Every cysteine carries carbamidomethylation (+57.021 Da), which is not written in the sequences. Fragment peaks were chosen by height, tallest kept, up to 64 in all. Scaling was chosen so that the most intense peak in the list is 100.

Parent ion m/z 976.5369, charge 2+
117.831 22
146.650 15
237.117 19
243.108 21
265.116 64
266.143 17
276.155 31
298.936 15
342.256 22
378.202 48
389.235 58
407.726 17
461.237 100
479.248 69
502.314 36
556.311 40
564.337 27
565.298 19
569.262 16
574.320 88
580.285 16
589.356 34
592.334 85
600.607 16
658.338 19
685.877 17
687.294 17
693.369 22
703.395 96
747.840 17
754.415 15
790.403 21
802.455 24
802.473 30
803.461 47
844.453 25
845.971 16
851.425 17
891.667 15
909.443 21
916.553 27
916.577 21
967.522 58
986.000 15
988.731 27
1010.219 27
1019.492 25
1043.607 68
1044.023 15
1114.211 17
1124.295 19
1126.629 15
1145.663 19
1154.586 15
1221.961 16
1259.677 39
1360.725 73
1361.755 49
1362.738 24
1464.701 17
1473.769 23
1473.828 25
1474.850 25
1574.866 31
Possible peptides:
#1 TYLTITDTQLVNSLLEK | 0.99
Modifications: none | Calculated mass: 1951.0514 Da | Error: +4.0 ppm | Explained intensity: 58% | Precursor neutral mass: 1951.059 Da | Residues whose order the peaks leave open: T1-Y2, D7-T8, Q9-L10, E16-K17
Ion assignments: 265.116 is b2 | 276.155 is y2 | 378.202 is b3 | 389.235 is y3 | 461.237 is b4-18 | 479.248 is b4 | 502.314 is y4 | 564.337 is a5 | 574.320 is b5-18 | 589.356 is y5 | 592.334 is b5 | 693.369 is b6 | 703.395 is y6 | 790.403 is b7-18 | 802.473 is y7 | 909.443 is b8 | 967.522 is p-18(2+) | 1019.492 is b9-18 | 1043.607 is y9 | 1126.629 is y10-18 | 1259.677 is y11 | 1360.725 is y12 | 1473.828 is y13 | 1574.866 is y14

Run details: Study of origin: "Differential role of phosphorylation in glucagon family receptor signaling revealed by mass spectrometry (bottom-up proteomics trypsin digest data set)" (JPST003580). Organism: Homo sapiens. Experimental condition: strain: FreeStyle 293-F; material: cells; treatment: biotinylated GCGR agonist; dose: 1 µM; time: 10 min. The proteins were cleaved with trypsin.